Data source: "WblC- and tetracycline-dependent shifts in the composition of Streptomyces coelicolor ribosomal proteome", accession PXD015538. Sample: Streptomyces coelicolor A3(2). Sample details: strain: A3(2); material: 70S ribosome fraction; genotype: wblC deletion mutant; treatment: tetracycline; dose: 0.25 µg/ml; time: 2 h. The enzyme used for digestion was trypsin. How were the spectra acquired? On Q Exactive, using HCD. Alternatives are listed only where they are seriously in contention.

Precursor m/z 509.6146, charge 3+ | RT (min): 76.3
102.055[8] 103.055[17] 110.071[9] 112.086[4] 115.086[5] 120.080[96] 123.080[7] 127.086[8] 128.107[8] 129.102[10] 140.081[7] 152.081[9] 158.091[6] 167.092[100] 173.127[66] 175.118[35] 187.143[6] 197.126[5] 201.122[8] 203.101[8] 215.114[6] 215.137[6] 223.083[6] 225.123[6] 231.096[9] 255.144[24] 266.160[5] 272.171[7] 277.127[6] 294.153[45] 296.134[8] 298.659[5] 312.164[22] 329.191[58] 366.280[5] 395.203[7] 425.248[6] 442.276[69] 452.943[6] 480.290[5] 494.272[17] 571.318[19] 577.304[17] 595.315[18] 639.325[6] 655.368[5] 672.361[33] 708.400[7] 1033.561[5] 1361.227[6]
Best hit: (+57.02)-SIVHTLFTEIGPR (0.35); else SIVH(+57.02)TLFTEIGPR (0.35)
The site of the modification is ambiguous.
Precursor neutral mass: 1525.822 Da
Peaks accounted for for the first candidate: y1 +R (175.118), y2 +P (272.171), y3 +G (329.191), y4 +I (442.276), y5 +E (571.318), y6 +T (672.361), y9 +TLF (1033.561), b4 (494.272), b5 +T (595.315), b6 +L (708.400), y1-NH3 (158.091), y2-NH3 (255.144), y3-NH3 (312.164), y4-NH3 (425.248), b5-H2O (577.304), int TL-CO (187.143), int TL-H2O (197.126), int TE-CO (203.101), int TL (215.137), int TE (231.096), immonium E (102.055), immonium H (110.071), immonium R-NH3 (112.086), immonium F (120.080)